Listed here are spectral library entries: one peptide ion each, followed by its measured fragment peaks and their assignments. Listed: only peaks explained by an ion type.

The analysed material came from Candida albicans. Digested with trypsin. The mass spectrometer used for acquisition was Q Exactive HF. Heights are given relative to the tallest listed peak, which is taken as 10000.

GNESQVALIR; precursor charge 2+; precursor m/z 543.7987
```
786.482 : 10000 [y7]
472.324 : 8257 [y4]
571.392 : 7427 [y5]
699.450 : 5742 [y6]
172.071 : 4351 [b2]
915.524 : 3354 [y8]
401.287 : 2595 [y3]
175.119 : 2502 [y1]
288.203 : 2329 [y2]
284.087 : 2296 [b3-NH3]
155.045 : 2090 [b2-NH3]
301.114 : 1422 [b3]
682.424 : 1247 [y6-NH3]
371.119 : 1238 [b4-NH3]
897.514 : 653 [y8-H2O]
216.098 : 640 [internal-SQ]
769.457 : 604 [y7-NH3]
244.093 : 519 [internal-NE]
388.146 : 468 [b4]
768.470 : 434 [y7-H2O]
370.135 : 412 [b4-H2O]
271.176 : 406 [y2-NH3]
```
ID confidence: firm

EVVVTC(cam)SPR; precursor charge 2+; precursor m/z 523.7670
```
620.281 : 10000 [y5]
719.348 : 8744 [y6]
175.119 : 6881 [y1]
818.419 : 5626 [y7]
201.123 : 5018 [a2]
446.167 : 3840 [internal-TC(cam)SP]
229.118 : 3722 [b2]
514.758 : 3401 [p-H2O^2]
519.234 : 2919 [y4]
```
ID confidence: firm

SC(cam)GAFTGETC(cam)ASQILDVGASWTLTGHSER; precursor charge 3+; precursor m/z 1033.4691
```
1301.620 : 10000 [y12]
1288.601 : 6752 [y24^2]
1238.079 : 6601 [y23^2]
305.091 : 6255 [b3]
376.128 : 5874 [b4]
900.451 : 5338 [y8]
1173.562 : 4891 [y10]
1515.711 : 4596 [y14]
1362.137 : 4588 [y25^2]
686.320 : 4553 [y6]
1400.689 : 4145 [y13]
1145.047 : 3541 [y21^2]
1628.801 : 3495 [y15]
585.273 : 3304 [y5]
248.069 : 3044 [b2]
1426.164 : 2978 [y27^2]
1086.529 : 2830 [y9]
799.403 : 2679 [y7]
1095.025 : 2618 [y20^2 isotope]
651.314 : 2203 [y12^2]
523.196 : 2168 [b5]
348.133 : 2121 [a4]
495.202 : 1943 [a5]
1244.598 : 1819 [y11]
1094.521 : 1788 [y20^2]
391.192 : 1752 [y3]
810.306 : 1717 [b8]
606.231 : 1708 [b6-H2O]
358.117 : 1430 [b4-H2O]
1279.603 : 1393 [y24-H2O^2]
505.185 : 1379 [b5-H2O]
814.901 : 1375 [y15^2]
289.096 : 1326 [internal-C(cam)GA]
624.242 : 1302 [b6]
700.847 : 1284 [y13^2]
```
ID confidence: firm